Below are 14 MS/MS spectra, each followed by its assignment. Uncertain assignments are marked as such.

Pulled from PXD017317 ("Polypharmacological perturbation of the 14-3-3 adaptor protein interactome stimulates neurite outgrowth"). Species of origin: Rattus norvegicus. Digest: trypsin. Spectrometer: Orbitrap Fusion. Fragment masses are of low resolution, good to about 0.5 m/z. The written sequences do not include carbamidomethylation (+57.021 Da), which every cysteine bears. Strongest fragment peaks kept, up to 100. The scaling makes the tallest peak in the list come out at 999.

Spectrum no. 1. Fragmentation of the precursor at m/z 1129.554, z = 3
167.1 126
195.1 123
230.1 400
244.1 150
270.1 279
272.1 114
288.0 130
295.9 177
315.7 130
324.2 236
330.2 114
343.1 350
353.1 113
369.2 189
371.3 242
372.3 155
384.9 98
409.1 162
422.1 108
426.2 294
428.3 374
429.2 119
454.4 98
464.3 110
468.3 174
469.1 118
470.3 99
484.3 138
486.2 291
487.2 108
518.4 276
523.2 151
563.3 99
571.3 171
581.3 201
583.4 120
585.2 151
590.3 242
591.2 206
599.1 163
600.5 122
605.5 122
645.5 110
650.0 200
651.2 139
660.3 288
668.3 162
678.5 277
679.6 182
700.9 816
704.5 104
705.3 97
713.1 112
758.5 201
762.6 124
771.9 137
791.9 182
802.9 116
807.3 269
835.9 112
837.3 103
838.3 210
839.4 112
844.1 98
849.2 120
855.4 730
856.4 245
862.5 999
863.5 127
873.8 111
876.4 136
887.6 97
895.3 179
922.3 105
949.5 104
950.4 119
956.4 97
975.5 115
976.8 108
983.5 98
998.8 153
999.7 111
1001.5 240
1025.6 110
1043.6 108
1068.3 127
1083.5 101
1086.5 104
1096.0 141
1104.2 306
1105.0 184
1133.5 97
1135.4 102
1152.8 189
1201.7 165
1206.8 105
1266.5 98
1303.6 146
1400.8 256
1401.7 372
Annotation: 590.3 y6; 758.5 y8; 855.4 y9; 428.3 y9++; 1043.6 y11; 1303.6 y13; 1400.8 y14; 700.9 y14++; 862.5 y17++; 1104.2 y22++; 1152.8 y23++; 484.3 b5; 956.4 y10 or y19++; 1206.8 y12 or b24-H2O++; 856.4 y9 13C
Candidate peptides:
1. SLSVPGSEDIPPPPTTSPPEPPYSTPPAPSSSGR as its M+1 isotope | 90%
Order not fixed by the main ion series: S1-P5, G6-P11, P13-S17, P18-E20, P22-Y23, S24-T25, P27-A28, P29-R34

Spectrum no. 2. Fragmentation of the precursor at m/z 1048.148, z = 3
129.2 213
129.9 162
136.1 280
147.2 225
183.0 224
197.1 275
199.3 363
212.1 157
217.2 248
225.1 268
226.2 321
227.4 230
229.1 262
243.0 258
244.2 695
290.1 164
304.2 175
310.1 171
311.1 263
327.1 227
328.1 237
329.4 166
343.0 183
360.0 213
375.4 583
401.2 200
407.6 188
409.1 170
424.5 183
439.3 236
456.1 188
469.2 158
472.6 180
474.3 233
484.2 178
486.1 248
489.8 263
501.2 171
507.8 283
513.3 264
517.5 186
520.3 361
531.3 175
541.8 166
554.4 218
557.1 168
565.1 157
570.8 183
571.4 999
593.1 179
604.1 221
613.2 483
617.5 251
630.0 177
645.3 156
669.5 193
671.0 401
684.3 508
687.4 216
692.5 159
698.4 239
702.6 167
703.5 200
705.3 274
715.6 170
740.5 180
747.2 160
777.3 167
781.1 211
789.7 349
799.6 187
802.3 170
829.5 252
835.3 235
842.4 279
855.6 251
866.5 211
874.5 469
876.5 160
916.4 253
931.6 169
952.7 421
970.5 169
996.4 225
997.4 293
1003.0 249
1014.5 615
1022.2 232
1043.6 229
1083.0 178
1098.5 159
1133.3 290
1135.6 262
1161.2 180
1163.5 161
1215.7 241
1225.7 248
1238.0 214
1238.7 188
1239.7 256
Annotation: 147.2 y1; 244.2 y2; 375.4 y3; 474.3 y4; 571.4 y5; 684.3 y6; 799.6 y7; 1043.6 y9; 1215.7 y11; 802.3 b8; 1014.5 b10; 613.2 b12++; 669.5 b13++; 855.6 b16++; 916.4 b10-H3PO4; 996.4 b10-H2O; 997.4 b10-NH3; 1239.7 b13-H3PO4; 226.2 y2-H2O or b3-NH3; 401.2 b5 or b9-H3PO4++
Candidate peptides:
1. NGATGPHS[Phospho]PDPLLDEQAFGDLMDLPVMPK | 75%
2. NGAT[Phospho]GPHSPDPLLDEQAFGDLMDLPVMPK | 20%
Too few site-determining ions to place the modification firmly.

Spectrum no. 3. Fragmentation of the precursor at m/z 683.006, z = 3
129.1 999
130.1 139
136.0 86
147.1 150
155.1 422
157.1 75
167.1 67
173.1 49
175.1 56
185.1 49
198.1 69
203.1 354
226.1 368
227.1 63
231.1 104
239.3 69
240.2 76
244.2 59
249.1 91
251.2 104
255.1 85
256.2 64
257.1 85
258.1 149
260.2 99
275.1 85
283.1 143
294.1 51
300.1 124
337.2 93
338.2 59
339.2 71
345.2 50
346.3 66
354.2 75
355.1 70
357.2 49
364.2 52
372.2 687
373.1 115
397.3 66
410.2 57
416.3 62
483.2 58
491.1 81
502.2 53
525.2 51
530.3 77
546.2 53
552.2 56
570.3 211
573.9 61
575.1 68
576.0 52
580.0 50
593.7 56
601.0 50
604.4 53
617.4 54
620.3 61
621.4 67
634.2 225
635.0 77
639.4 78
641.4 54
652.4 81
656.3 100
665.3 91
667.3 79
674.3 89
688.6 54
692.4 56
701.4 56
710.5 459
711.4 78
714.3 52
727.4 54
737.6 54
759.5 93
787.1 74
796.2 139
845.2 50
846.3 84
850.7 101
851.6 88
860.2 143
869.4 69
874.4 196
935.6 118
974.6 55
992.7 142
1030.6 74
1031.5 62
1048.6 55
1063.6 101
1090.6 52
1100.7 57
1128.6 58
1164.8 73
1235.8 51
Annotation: 147.1 y1; 275.1 y2; 372.2 y3; 570.3 y5; 1090.6 y10; 667.3 y13++; 759.5 y15++; 974.6 y19++; 231.1 b2; 416.3 b4; 530.3 b5; 714.3 b7; 620.3 b13++; 656.3 b14++; 129.1 y1-H2O; 258.1 y2-NH3; 354.2 y3-H2O; 639.4 y6-H3PO4; 935.6 y9-H3PO4; 1063.6 y11-H3PO4; 796.2 y17-H3PO4++; 860.2 y18-H3PO4++; 869.4 b9-NH3; 203.1 a2; 373.1 y3 13C
Candidate peptides:
1. VMKGNPSATAGPKAS[Phospho]PTPQK | 95%
Order not fixed by the main ion series: K3-G4, P6-S7, A8-A10, G11-K13, P16-T17

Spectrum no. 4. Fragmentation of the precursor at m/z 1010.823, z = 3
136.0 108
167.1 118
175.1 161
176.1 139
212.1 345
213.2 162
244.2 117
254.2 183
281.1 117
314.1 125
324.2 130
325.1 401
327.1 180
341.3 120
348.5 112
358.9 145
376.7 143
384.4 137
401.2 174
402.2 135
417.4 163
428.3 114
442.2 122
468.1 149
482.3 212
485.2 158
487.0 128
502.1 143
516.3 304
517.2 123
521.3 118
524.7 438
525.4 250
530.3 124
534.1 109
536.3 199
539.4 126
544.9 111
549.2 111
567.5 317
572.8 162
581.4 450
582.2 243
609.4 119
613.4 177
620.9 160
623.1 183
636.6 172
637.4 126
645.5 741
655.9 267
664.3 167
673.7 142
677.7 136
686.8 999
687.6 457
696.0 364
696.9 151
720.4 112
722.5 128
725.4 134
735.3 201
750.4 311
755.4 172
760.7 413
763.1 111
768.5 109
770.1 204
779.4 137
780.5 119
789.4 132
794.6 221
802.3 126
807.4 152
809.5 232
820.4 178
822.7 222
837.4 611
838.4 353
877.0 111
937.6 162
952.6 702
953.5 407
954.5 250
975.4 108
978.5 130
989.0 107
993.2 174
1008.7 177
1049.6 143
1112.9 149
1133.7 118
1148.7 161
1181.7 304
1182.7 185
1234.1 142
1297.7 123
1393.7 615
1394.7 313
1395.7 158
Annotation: 175.1 y1; 401.2 y3; 348.5 y5++; 794.6 y6; 952.6 y8; 1181.7 y10; 1393.7 y12; 254.2 b2; 341.3 b3; 613.4 b6; 750.4 b7; 837.4 b8; 524.7 b10++; 581.4 b11++; 645.5 b12++; 696.0 b13++; 1049.6 y9-H2O; 324.2 b3-NH3; 722.5 a7; 1133.7 a11; 820.4 y14++ or b8-NH3; 838.4 b8 13C; 953.5 y8 13C; 1182.7 y10 13C; 1394.7 y12 13C
Candidate peptides:
1. RPSGSQHSPNLQTFVPDNDGTVFFPER as its M+1 isotope | 98%
Order not fixed by the main ion series: R1-P2, G4-Q6, P9-N10, F14-V15, P16-D17, N18-D19, G20-T21, P25-E26

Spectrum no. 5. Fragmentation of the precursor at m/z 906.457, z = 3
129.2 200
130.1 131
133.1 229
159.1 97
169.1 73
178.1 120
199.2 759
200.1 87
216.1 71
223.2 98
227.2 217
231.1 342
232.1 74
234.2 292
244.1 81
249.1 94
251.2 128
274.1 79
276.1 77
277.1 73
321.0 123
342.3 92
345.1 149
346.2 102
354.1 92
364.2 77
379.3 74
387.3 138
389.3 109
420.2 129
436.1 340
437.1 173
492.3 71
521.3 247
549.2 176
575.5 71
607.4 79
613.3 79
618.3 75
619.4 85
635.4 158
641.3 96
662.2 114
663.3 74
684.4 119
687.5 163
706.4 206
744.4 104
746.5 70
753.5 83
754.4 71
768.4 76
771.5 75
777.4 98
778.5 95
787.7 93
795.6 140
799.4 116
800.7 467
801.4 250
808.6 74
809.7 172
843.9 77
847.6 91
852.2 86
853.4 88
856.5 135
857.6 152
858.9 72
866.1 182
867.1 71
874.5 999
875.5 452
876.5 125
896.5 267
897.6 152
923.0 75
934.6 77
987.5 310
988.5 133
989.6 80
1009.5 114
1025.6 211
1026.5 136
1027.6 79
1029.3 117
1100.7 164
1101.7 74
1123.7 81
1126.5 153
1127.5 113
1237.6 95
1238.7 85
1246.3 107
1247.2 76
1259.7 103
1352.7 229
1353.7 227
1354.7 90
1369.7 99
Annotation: 234.2 y2; 420.2 y4; 521.3 y5; 635.4 y6; 706.4 y7; 777.4 y8; 389.3 y8++; 874.5 y9; 987.5 y10; 1100.7 y11; 1246.3 y22++; 227.2 b2; 387.3 b3; 274.1 b4++; 1025.6 b8; 1352.7 b11; 809.7 b13++; 866.1 b14++; 129.2 y1-H2O; 216.1 y2-H2O; 618.3 y6-NH3; 856.5 y9-H2O; 800.7 b13-H2O++; 199.2 a2; 619.4 y12++ or b10++; 875.5 y9 13C; 988.5 y10 13C; 1026.5 b8 13C; 1101.7 y11 13C; 1353.7 b11 13C
Candidate peptides:
1. LICCDILDVLDKHLIPAANTGESK with a sodium ion in place of a proton (+21.982 Da) (unlocalised) | 90%

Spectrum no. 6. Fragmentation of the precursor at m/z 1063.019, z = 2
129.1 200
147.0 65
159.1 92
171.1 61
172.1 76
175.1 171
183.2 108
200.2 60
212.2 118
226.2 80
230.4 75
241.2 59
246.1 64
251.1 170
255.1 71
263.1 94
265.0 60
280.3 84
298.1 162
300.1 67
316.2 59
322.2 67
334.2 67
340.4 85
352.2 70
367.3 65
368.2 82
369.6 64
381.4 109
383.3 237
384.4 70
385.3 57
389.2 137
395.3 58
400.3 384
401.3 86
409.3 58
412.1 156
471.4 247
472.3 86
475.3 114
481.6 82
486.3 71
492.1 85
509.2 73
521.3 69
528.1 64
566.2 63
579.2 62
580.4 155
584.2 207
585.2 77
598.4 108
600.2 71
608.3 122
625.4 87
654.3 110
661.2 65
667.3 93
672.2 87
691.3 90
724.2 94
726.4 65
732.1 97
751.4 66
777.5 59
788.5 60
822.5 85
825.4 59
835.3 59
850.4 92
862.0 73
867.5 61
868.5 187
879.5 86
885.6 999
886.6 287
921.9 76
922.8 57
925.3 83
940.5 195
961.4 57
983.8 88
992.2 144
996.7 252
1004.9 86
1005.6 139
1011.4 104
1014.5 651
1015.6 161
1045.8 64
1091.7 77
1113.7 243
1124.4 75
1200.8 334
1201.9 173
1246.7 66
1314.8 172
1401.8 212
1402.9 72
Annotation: 175.1 y1; 246.1 y2; 400.3 y4; 471.4 y5; 788.5 y8; 885.6 y9; 1014.5 y10; 1113.7 y11; 1200.8 y12; 1314.8 y13; 1401.8 y14; 625.4 b5; 925.3 b8; 940.5 b18++; 383.3 y4-NH3; 867.5 y9-H2O; 868.5 y9-NH3; 212.2 b2-H3PO4; 608.3 b5-NH3; 384.4 y4-NH3 13C; 401.3 y4 13C; 472.3 y5 13C; 886.6 y9 13C; 1015.6 y10 13C; 1201.9 y12 13C; 1402.9 y14 13C
Candidate peptides:
1. KT[Phospho]SLDVSNSVEPGFLAPGAR | 55%
2. KTS[Phospho]LDVSNSVEPGFLAPGAR | 40%
Too few site-determining ions to place the modification firmly.

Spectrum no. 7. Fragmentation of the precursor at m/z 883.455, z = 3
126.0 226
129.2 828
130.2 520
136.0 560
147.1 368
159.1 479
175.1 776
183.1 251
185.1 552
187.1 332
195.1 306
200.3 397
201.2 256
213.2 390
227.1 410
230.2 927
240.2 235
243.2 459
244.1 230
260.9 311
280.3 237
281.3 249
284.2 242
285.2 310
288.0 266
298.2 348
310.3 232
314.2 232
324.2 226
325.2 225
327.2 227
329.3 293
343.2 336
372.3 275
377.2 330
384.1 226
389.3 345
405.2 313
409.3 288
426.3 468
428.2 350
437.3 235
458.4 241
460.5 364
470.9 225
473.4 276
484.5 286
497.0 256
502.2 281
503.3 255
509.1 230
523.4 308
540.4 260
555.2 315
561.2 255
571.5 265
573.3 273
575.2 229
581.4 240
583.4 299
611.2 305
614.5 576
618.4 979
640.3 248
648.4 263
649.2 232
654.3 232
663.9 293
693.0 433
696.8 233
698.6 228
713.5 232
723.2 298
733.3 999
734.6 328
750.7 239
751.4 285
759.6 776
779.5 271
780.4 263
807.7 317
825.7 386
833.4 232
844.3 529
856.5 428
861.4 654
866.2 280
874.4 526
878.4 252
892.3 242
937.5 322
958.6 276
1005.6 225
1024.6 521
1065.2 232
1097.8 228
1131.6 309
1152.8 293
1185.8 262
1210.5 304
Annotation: 175.1 y1; 288.0 y2; 389.3 y3; 460.5 y4; 561.2 y5; 281.3 y5++; 618.4 y6; 733.3 y7; 861.4 y8; 1024.6 y9; 1210.5 y11; 759.6 y14++; 856.5 y16++; 200.3 b2; 329.3 b3; 426.3 b4; 654.3 b6; 937.5 b9; 1131.6 b11; 958.6 b18++; 372.3 y3-NH3; 183.1 b2-NH3; 409.3 b4-NH3; 136.0 Imm-Y
Candidate peptides:
1. AKEPDIGPEPPPPLSVYQN[Deamidated]GTATIR | 98%
Order not fixed by the main ion series: A1-K2, D5-I6, G7-E9, P12-L14, S15-V16

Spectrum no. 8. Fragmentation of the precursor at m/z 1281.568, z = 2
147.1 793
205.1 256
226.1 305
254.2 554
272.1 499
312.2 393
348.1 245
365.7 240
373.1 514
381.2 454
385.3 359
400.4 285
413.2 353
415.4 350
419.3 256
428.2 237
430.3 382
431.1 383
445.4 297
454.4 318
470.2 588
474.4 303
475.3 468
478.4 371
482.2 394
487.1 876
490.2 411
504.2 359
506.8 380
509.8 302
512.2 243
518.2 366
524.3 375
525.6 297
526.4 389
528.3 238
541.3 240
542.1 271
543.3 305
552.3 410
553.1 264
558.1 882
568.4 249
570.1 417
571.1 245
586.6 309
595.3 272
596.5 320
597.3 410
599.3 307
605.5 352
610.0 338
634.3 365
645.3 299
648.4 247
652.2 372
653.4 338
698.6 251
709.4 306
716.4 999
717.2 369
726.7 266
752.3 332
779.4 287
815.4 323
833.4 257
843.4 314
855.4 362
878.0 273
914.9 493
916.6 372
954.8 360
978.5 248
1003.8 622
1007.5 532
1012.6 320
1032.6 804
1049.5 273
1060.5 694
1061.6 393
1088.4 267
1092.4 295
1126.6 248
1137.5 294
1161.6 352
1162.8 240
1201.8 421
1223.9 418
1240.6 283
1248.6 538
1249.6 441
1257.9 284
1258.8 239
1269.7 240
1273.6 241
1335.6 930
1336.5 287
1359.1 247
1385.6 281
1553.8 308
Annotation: 430.3 y4; 487.1 y5; 558.1 y6; 645.3 y7; 716.4 y8; 815.4 y9; 916.6 y10; 1060.5 y12; 1161.6 y13; 1248.6 y14; 1335.6 y15; 1553.8 y17; 1137.5 y24++; 504.2 b5; 541.3 y6-NH3; 272.1 b3-H2O; 833.4 b8-H2O; 717.2 y8 13C; 1061.6 y12 13C; 1162.8 y13 13C; 1249.6 y14 13C; 1336.5 y15 13C
Candidate peptides:
1. DSSLTEMSASSMSSTGSTVASAGPSAR | 99%
Order not fixed by the main ion series: D1-S3, L4-T5, E6-S10, S11-M12, G16-S17, P24-R27

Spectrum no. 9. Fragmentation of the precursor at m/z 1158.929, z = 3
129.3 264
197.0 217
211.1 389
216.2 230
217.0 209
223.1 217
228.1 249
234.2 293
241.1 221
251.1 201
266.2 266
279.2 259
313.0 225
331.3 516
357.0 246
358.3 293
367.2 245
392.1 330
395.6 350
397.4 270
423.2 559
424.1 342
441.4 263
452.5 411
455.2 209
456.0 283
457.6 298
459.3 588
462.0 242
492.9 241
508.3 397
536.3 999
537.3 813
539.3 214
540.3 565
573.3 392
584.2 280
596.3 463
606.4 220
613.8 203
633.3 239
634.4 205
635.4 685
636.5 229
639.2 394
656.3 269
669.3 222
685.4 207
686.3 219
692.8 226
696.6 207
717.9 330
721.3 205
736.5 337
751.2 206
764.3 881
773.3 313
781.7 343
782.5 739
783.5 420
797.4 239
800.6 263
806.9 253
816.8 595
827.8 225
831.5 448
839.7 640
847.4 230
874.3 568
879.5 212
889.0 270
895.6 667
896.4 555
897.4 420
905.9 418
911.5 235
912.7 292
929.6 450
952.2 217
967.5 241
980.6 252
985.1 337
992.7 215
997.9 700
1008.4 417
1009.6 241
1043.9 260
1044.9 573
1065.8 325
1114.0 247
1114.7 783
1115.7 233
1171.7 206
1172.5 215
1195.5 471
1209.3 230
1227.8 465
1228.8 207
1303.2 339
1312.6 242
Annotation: 331.3 y3; 459.3 y4; 685.4 y6; 782.5 y7; 929.6 y8; 1114.7 y10; 1227.8 y11; 423.2 b4; 536.3 b5; 635.4 b6; 764.3 b7; 1008.4 b9; 911.5 y8-H2O; 1171.7 b20-H2O++ or b10; 636.5 b6 13C; 783.5 y7 13C; 1115.7 y10 13C; 1228.8 y11 13C
Candidate peptides:
1. ADVHLVEMIYNM[Oxidation]EELDTNILANFPLLQALK as its M+1 isotope | 95%
Order not fixed by the main ion series: A1-H4, M8-I9, Y10-I19, A21-N22, A28-K30

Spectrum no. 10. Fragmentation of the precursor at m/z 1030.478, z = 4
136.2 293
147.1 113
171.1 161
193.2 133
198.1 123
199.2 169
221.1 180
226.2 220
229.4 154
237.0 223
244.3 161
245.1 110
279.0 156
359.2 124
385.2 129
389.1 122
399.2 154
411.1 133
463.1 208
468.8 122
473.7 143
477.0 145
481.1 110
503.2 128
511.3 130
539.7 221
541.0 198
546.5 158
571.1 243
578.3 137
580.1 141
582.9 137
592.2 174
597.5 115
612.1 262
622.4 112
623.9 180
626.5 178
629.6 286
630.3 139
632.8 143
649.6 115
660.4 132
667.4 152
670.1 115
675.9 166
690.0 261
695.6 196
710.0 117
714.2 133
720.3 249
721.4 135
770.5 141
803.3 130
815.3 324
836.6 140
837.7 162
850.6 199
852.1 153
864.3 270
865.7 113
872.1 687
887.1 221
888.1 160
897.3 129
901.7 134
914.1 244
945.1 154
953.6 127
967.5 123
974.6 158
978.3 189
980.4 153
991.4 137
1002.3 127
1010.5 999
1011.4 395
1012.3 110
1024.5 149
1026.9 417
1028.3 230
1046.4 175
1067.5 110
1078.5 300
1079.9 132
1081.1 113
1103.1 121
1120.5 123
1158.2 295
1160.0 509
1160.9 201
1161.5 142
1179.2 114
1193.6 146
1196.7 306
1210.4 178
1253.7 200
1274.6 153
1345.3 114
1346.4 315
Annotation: 980.4 b9; 136.2 Imm-Y
Candidate peptides:
1. FNFNDGTPSANFDTFPAAIM[Oxidation]TVFQILTGEDWNEVMY | 35%
2. FNFNDGTPSANFDTFPAAIMTVFQILTGEDWNEVM[Oxidation]Y | 20%
Too few site-determining ions to place the modification firmly.

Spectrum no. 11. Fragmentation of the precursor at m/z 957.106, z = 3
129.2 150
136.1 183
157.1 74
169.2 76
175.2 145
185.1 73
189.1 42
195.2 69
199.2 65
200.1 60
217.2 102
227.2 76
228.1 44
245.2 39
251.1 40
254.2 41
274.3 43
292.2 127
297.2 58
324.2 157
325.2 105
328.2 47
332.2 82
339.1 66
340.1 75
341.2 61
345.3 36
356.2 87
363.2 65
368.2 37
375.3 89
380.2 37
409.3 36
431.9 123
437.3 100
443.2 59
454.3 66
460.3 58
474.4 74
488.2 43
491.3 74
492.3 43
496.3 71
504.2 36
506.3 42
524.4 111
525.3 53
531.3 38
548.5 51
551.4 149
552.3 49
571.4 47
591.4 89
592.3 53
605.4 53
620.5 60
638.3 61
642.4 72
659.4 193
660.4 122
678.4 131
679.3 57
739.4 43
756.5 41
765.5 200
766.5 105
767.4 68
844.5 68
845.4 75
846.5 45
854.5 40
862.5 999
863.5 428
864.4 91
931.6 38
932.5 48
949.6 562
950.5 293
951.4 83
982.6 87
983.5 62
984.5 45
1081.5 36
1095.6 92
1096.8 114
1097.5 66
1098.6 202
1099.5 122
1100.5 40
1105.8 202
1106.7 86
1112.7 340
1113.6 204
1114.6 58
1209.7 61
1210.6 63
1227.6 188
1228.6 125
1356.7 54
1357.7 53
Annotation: 175.2 y1; 375.3 y3; 591.4 y5; 678.4 y6; 765.5 y7; 862.5 y8; 431.9 y8++; 949.6 y9; 1112.7 y10; 1227.6 y11; 1356.7 y12; 1105.8 y20++; 292.2 b2; 363.2 b3; 491.3 b4; 659.4 b6; 756.5 b7; 982.6 b9; 1095.6 b10; 844.5 y8-H2O; 845.4 y8-NH3; 931.6 y9-H2O; 932.5 y9-NH3; 1210.6 y11-NH3; 345.3 b3-H2O; 474.4 b4-NH3; 571.4 b5-NH3; 642.4 b6-NH3; 739.4 b7-NH3; 136.1 Imm-Y; 679.3 y6 13C; 766.5 y7 13C; 846.5 y8-NH3 13C; 863.5 y8 13C; 950.5 y9 13C; 983.5 b9 13C; 1113.6 y10 13C; 1228.6 y11 13C; 1357.7 y12 13C
Candidate peptides:
1. YKAQPAPPELNSESEDYSPSSSETVR as its M+1 isotope | 40%
2. YKAQPAPPELN[Deamidated]SESEDYSPSSSETVR | 30%

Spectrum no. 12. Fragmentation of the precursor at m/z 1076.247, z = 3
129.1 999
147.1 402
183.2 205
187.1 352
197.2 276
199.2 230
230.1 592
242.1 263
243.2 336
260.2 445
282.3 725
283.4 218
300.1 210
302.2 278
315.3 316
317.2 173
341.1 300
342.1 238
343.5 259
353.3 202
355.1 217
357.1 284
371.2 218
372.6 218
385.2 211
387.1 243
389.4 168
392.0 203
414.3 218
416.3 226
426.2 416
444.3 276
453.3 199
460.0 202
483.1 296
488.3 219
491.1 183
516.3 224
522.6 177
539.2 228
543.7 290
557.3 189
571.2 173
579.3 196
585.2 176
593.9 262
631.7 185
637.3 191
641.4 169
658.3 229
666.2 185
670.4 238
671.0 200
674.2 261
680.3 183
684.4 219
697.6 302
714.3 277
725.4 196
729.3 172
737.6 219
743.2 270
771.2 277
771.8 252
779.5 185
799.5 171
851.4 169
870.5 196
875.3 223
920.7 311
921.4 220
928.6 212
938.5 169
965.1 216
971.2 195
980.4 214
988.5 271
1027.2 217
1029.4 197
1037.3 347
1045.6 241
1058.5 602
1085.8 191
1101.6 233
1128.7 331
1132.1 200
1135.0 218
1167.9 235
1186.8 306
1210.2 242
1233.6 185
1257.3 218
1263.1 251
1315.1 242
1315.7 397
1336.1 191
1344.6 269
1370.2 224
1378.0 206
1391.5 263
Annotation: 147.1 y1; 260.2 y2; 317.2 y3; 491.1 y5; 920.7 y10; 1186.8 y12; 928.6 y18++; 1257.3 y24++; 187.1 b2; 129.1 y1-H2O; 771.8 y15++ or y22+++
Candidate peptides:
1. VSLLQGDLSEKEASLLDLKEHASSLASSGLK as its M+1 isotope | 75%

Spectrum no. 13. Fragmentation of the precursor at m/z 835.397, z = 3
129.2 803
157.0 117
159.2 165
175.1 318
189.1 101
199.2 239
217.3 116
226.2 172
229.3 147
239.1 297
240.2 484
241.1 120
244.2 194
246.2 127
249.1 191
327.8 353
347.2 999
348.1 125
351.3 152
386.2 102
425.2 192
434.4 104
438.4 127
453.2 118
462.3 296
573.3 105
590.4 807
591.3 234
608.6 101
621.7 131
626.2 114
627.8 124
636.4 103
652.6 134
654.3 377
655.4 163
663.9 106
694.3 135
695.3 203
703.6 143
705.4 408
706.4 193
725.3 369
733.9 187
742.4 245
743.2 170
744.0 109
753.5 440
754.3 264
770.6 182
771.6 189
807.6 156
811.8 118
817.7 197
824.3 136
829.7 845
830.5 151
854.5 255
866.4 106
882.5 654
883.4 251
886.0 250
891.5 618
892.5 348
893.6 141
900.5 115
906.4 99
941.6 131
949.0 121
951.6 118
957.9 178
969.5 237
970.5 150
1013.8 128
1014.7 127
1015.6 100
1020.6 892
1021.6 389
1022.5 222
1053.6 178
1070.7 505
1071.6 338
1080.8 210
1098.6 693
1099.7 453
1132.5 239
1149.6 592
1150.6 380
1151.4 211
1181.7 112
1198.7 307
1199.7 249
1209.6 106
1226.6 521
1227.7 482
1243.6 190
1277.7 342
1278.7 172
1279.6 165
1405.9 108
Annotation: 175.1 y1; 246.2 y2; 347.2 y3; 462.3 y4; 590.4 y5; 705.4 y6; 891.5 y7; 1020.6 y8; 1149.6 y9; 1277.7 y10; 1405.9 y11; 703.6 y11++; 453.2 b4; 654.3 b6; 327.8 b6++; 753.5 b7; 882.5 b8; 969.5 b9; 1098.6 b10; 1226.6 b11; 742.4 b13++; 957.9 b16++; 573.3 y5-NH3; 1132.5 y9-NH3; 636.4 b6-H2O; 129.2 a1; 226.2 a2; 854.5 a8; 941.6 a9; 159.2 Imm-W; 591.3 y5 13C; 655.4 b6 13C; 706.4 y6 13C; 754.3 b7 13C; 883.4 b8 13C; 892.5 y7 13C; 970.5 b9 13C; 1099.7 b10 13C; 1150.6 y9 13C; 1227.7 b11 13C; 1278.7 y10 13C
Candidate peptides:
1. RPQANSVESEQKEEWDKDTAR as its M+1 isotope | 70%
2. RPQANSVESEQ[Deamidated]KEEWDKDTAR | 15%
Deamidation and a 13C precursor both add about 1 Da.

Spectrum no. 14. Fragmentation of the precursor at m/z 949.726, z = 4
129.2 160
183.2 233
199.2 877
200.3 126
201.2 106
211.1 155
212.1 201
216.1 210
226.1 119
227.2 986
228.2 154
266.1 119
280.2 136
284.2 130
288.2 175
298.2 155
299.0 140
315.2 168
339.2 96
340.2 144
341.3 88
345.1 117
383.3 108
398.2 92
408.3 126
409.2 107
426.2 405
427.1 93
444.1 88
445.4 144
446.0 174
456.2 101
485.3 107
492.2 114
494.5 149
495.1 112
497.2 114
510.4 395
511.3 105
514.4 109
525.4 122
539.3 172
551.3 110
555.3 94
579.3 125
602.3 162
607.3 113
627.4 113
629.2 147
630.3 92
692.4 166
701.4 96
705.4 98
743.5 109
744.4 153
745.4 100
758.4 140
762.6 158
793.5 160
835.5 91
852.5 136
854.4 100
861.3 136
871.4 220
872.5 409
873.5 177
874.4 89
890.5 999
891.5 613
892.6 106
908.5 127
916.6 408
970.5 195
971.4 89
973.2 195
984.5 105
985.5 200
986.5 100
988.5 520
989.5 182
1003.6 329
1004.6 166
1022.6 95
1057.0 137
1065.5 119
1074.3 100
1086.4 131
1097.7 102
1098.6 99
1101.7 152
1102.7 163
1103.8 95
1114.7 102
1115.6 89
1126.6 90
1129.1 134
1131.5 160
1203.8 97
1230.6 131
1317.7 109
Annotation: 284.2 y2; 510.4 y4; 988.5 y8; 1101.7 y9; 985.5 y17++; 227.2 b2; 340.2 b3; 1097.7 b10; 1086.4 b19++; 579.3 y5-H3PO4; 692.4 y6-H3PO4; 793.5 y7-H3PO4; 890.5 y8-H3PO4; 970.5 y8-H2O; 1003.6 y9-H3PO4; 1102.7 y10-H3PO4; 1317.7 y12-H3PO4; 835.5 b8-H2O; 199.2 a2; 551.3 b5 or y9++; 511.3 y4 13C; 971.4 y8-H2O 13C; 989.5 y8 13C; 1004.6 y9-H3PO4 13C; 1103.8 y10-H3PO4 13C
Candidate peptides:
1. ILLPNSSQDELMEVEKSEQPLSQVLPTLS[Phospho]PEHK | 95%
Order not fixed by the main ion series: P4-E10, L11-K16, S17-Q19, P20-V24, P26-S29, P30-E31, H32-K33